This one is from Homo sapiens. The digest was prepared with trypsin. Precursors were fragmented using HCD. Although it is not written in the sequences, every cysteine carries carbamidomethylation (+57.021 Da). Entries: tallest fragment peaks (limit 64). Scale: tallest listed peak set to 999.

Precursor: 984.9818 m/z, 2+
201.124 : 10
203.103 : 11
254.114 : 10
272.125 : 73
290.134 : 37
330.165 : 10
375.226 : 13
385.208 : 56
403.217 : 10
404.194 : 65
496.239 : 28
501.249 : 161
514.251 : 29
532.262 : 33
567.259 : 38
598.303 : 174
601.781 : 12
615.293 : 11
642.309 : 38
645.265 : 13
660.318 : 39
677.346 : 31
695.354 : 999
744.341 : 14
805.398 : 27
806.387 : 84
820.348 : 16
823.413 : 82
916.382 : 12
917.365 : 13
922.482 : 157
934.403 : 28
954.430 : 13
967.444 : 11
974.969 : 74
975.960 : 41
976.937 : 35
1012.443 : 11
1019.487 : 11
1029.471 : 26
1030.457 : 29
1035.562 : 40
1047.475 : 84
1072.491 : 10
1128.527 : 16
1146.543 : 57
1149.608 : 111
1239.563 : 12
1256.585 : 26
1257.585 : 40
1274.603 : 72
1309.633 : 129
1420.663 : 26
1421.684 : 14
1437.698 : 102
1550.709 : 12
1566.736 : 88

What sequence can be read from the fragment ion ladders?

Precursor (2+) at m/z 984.9818: neutral mass 1967.949 Da.

In the y series, reading runs from the C-terminus and begins at water plus a proton (19.018):
y? 404.194: +385.176 = a gap, left open
y? 501.249: +97.055 = P
y? 598.303: +97.054 = P
y? 695.354: +97.051 = P
y? 823.413: +128.059 = Q
y? 922.482: +99.069 = V
y? 1035.562: +113.080 = L/I
y? 1149.608: +114.046 = N
y? 1309.633: +160.025 = C(+57.02)
y? 1437.698: +128.065 = Q
y? 1566.736: +129.038 = E
Mass difference, last y ion to MH+: 402.22 = a gap, left open

In the b series, reading runs from the N-terminus and begins at a proton (1.007):
b2 203.103: +202.096 = maybe A + M, or T + T; order not shown
b3 290.134: +87.031 = S
b4 403.217: +113.083 = L/I
b5 532.262: +129.045 = E
b6 660.318: +128.056 = Q
b7 820.348: +160.030 = C(+57.02)
b8 934.403: +114.055 = N
b9 1047.475: +113.072 = L/I
b10 1146.543: +99.068 = V
b11 1274.603: +128.060 = Q

Partial sequence: <202.096>SLEQCNLVQPPP<385.176>. L = Leu or Ile.

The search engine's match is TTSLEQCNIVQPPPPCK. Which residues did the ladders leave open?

TT weighs 202.095, for the gap of 202.096.
PC(+57.02)K weighs 385.178, for the gap of 385.176.
Its calculated mass is 1967.944 Da, and the precursor gives 1967.949.

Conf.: confident, 99%
Annotation:
- 201.124: SL internal
- 203.103: b2
- 272.125: b3-18
- 290.134: b3
- 330.165: SLE internal
- 375.226: a4
- 385.208: b4-18
- 403.217: b4
- 404.194: y3
- 501.249: y4
- 514.251: b5-18
- 532.262: b5
- 598.303: y5
- 642.309: b6-18
- 660.318: b6
- 695.354: y6
- 806.387: y7-17
- 820.348: b7
- 823.413: y7
- 916.382: b8-18
- 917.365: b8-17
- 922.482: y8
- 934.403: b8
- 1019.487: a9
- 1029.471: b9-18
- 1030.457: b9-17
- 1035.562: y9
- 1047.475: b9
- 1128.527: b10-18
- 1146.543: b10
- 1149.608: y10
- 1256.585: b11-18
- 1257.585: b11-17
- 1274.603: b11
- 1309.633: y11
- 1420.663: y12-17
- 1437.698: y12
- 1566.736: y13